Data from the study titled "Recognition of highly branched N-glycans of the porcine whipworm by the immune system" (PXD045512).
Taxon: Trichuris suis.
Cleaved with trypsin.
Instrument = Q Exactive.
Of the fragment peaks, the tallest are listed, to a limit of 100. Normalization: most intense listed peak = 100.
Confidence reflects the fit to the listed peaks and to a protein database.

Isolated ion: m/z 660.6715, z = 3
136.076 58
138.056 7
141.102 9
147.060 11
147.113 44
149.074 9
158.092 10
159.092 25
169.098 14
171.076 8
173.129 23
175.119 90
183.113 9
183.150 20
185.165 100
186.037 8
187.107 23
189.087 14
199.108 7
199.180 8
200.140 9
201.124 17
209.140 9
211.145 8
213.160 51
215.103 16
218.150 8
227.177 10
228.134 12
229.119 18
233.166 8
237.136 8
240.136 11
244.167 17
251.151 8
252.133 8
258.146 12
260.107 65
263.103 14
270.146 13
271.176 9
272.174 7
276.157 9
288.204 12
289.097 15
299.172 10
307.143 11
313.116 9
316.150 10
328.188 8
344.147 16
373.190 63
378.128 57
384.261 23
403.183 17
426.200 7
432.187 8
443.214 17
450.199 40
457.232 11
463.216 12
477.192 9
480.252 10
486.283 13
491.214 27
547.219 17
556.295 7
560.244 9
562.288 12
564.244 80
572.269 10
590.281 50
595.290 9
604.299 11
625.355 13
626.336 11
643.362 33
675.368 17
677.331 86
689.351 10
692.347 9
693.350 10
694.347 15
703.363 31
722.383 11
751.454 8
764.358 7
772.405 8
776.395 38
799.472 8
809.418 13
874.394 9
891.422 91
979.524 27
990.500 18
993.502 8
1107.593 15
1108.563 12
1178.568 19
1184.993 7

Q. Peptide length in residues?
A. Number of residues: 17.

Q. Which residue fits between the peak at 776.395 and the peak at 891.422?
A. Subtraction gives 115.027, which matches the residue mass of aspartate (D) (115.027).

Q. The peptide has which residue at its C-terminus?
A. It is lysine (K).

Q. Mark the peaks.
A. 147.11 = y1 | 185.17 = a2 | 213.16 = b2 | 258.15 = y2-H2O | 276.16 = y2 | 316.15 = int. TVD | 328.19 = int. DLV | 344.15 = int. DDL | 378.13 = int. FDD | 403.18 = int. STVD | 432.19 = y3-H2O | 443.21 = int. DDLV | 450.20 = y3 | 491.21 = int. FDDL | 547.22 = y4-NH3 | 562.29 = a5 | 564.24 = y4 | 572.27 = b5-H2O | 590.28 = b5 | 675.37 = a6 | 677.33 = y5 | 703.36 = b6 | 776.40 = y6 | 874.39 = y7-NH3 | 891.42 = y7 | 990.50 = b9 | 1178.57 = y10

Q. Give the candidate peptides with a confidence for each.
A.
  IVFDDLVSTVDVINC[+71.0371]EK | 90%

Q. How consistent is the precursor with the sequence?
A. The calculated m/z equals 660.6713; accordingly, the error equals +0.3 ppm.